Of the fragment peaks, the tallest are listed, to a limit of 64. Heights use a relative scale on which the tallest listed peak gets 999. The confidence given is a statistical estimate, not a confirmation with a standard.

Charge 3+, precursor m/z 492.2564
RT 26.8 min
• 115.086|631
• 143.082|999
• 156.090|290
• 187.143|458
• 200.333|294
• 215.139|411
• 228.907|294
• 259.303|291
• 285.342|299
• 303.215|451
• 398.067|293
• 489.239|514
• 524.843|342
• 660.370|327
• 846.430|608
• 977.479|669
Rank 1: AAELIMADIEDKR
How sure: 90%
Modifications: none; Calculated mass: 1473.7497 Da; Share of listed intensity explained: 59%; Bond coverage: 5 of 12; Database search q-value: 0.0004; From protein: Carbon monoxide dehydrogenase (cooS, A0A4P9CC47); Taxon: Eubacterium maltosivorans
Interpreted peaks:
  115.09 a2
  143.08 b2
  303.22 y2
  489.24 y8^2
  660.37 y5
  846.43 y7
  977.48 y8

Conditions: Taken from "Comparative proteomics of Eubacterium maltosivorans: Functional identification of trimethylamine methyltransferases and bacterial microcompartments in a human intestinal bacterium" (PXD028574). The sample under study is from Eubacterium maltosivorans. Sample conditions: material: cells; medium: basal medium with 2.5 g/L peptone and 2.5 g/L yeast extract; time: late exponential phase. Proteins were proteolysed with trypsin. The spectra come from Orbitrap Exploris 480, and fragmentation was by HCD.